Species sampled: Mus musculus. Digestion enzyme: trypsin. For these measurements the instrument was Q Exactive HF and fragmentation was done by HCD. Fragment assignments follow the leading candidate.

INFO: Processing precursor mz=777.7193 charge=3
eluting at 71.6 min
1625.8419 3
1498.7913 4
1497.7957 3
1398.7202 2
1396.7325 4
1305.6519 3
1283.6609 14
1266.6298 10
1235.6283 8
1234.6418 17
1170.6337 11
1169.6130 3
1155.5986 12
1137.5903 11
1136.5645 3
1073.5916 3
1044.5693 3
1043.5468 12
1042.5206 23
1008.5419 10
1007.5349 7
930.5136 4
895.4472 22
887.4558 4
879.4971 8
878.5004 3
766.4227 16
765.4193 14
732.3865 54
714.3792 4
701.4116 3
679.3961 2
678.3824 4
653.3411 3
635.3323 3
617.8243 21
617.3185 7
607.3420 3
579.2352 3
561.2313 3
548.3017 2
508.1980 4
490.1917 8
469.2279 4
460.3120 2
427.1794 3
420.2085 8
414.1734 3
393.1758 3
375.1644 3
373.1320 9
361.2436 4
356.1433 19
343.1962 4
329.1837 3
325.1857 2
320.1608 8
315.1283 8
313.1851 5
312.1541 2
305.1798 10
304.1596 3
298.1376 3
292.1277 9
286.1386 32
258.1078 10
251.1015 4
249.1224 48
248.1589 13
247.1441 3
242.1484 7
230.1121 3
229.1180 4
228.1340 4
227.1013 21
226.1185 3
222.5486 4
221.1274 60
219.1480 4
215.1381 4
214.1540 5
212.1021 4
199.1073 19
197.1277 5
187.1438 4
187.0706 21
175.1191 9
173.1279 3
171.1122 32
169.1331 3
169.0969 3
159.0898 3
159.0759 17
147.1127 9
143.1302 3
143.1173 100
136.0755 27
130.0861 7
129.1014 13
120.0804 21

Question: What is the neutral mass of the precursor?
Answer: 2330.136 Da, obtained as 3 × (m/z − 1.00728).

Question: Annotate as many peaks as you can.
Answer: 147.1127 y1 | 248.1589 y2 | 305.1798 y3 | 420.2085 y4 | 548.3017 y5 | 635.3323 y6 | 732.3865 y7 | 895.4472 y8 | 1042.5206 y9 | 1155.5986 y10 | 1283.6609 y11 | 1396.7325 y12 | 1497.7957 y13 | 1625.8419 y14 | 171.1122 b2 | 286.1386 b3 | 129.1014 y1-H2O | 130.0861 y1-NH3 | 617.3185 y6-H2O | 714.3792 y7-H2O | 1266.6298 y11-NH3 | 143.1173 a2 | 159.0759 internal GT | 187.0706 internal DA | 187.1438 internal TI-CO | 197.1277 internal TI-H2O | 212.1021 internal QT-H2O | 214.1540 internal IQ-CO | 215.1381 internal TI | 229.1180 internal ID | 230.1121 internal QT | 242.1484 internal IQ | 258.1078 internal DAA | 292.1277 internal YQ | 313.1851 internal PSK | 325.1857 internal QTI-H2O | 343.1962 internal QTI | 373.1320 internal DAAD | 375.1644 internal YQT-H2O | 393.1758 internal YQT | 508.1980 internal DYQT | 120.0804 imm F | 136.0755 imm Y | 1498.7913 y13+i

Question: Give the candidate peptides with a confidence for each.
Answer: GIDAADYQTIQIFYPSKDGTK (0.99)
Likely also present: TFAPEEISAM[Oxidation]VLTK, 2+, precursor 776.90. Ions: 249.1224 b2 | 320.1608 b3 | 361.2436 y3 | 460.3120 y4 | 607.3420 y5 | 678.3824 y6 | 765.4193 y7 | 878.5004 y8 | 1007.5349 y9